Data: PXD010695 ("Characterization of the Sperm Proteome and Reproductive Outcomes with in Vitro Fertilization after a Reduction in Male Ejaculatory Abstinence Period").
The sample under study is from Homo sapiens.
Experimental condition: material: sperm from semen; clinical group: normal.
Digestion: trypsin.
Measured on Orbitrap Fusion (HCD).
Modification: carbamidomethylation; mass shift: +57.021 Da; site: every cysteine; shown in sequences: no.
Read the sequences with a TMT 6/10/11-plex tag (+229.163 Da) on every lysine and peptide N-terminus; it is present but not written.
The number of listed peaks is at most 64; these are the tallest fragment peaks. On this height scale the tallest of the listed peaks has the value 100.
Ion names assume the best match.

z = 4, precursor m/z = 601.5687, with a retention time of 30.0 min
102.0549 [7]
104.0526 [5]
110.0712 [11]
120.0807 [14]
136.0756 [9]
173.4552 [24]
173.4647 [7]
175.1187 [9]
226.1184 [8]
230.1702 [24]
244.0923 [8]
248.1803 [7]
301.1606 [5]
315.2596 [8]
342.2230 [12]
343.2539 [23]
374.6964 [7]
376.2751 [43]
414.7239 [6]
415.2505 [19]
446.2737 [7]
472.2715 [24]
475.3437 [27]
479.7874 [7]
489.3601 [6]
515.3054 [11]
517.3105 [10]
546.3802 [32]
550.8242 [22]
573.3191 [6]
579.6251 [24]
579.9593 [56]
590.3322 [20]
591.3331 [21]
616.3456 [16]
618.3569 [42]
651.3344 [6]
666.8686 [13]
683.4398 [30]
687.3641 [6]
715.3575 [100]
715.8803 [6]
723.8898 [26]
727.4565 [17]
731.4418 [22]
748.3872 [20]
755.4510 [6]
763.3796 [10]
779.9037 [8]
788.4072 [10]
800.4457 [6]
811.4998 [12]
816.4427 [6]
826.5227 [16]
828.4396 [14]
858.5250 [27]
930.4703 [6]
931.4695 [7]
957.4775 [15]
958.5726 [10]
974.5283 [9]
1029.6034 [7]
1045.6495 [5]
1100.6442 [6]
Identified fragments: b6 = 715.3575 | y1 = 376.2751 | y3 = 546.3802 | y4 = 683.4398 | y2 = 475.3437 | y11^2+ = 723.8898 | whole tag = 230.1702 | b4 = 472.2715 | y8^2+ = 550.8242 | b3 = 415.2505 | y9^2+ = 616.3456 | b8 = 957.4775 | b7 = 828.4396 | imm F = 120.0807 | y10^2+ = 666.8686 | y5 = 811.4998 | y4^2+ = 342.2230 | y7^2+ = 515.3054 | imm H = 110.0712 | y12^2+ = 788.4072 | y6 = 958.5726 | y12-17^2+ = 779.9037 | int. EN = 244.0923 | imm E = 102.0549 | y6^2+ = 479.7874 | y7 = 1029.6034 | a7 = 800.4457 | a6 = 687.3641 | y8 = 1100.6442 | imm M = 104.0526
Top hit: GGAGENLENTMAAFQHAVK, probability 99%
Precursor error: +1.6 ppm | Explained intensity: 54% | Backbone bonds with an ion: 15 of 18 | Species: Homo sapiens | Observed mass: 2402.246 Da